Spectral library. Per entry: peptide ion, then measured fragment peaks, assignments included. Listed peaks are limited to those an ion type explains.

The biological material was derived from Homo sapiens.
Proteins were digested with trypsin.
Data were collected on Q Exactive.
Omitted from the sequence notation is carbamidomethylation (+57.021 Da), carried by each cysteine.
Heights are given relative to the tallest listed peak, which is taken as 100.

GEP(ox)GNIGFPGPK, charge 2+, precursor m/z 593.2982
<peaks>
1. 84.045[12] imm. E-H2O
2. 84.081[6] imm. K-NH3
3. 86.097[24] imm. L/I
4. 87.056[4] imm. N
5. 102.055[13] imm. E
6. 120.081[12] imm. F
7. 129.102[11] y1-H2O
8. 147.113[4] y1
9. 159.076[39] a2
10. 187.071[27] b2
11. 226.155[7] y2-H2O
12. 244.165[15] y2
13. 272.125[4] a3
14. 285.119[68] internal P(ox)GN
15. 285.155[5] internal GNI
16. 300.119[13] b3
17. 301.188[8] y3
18. 302.148[3] internal GFP
19. 398.243[83] y4
20. 454.156[4] b5-NH3
21. 455.226[4] internal P(ox)GNIG
22. 491.754[38] y10-NH3++
23. 500.266[95] y10++
24. 545.308[11] y5
25. 602.330[100] y6
26. 715.413[25] y7
27. 829.461[23] y8
28. 886.477[29] y9
29. 999.525[26] y10
</peaks>
Estimated confidence: 0.90